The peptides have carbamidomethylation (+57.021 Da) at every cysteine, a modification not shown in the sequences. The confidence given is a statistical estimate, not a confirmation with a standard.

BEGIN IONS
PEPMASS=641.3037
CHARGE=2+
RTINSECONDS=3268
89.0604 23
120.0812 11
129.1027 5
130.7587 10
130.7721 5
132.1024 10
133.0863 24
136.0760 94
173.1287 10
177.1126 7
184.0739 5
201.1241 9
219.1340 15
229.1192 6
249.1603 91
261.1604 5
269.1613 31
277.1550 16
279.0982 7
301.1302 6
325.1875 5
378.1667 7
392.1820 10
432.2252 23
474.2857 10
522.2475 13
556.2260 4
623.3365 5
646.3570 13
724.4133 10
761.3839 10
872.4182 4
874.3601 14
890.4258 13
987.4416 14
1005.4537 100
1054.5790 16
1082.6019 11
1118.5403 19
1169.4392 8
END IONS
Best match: YLDEDTIYHL
Confidence in the match: 99%
Elemental formula: C59H84N12O20 | Calculated monoisotopic mass: 1280.5925 Da | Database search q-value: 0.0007 | Organism: Homo sapiens | Neutral mass: 1280.593 Da
Peak assignments: 132.1024 y1; 136.0760 immonium Y; 201.1241 internal-LD-CO; 229.1192 internal-LD; 249.1603 a2; 269.1613 y2; 277.1550 b2; 301.1302 internal-YH; 392.1820 b3; 432.2252 y3; 646.3570 y5; 761.3839 y6; 872.4182 y7-H2O; 890.4258 y7; 987.4416 y8-H2O; 1005.4537 y8; 1118.5403 y9

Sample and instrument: Sample species: Homo sapiens. The sample: strain: hiPSC22; material: cells; treatment: interferon gamma; dose: 40 ng/mL; time: 72 hours; extract: MHC class I immunoprecipitation (W6/32). Digestion: none; peptides measured without protease treatment. Source instrument: Q Exactive HF.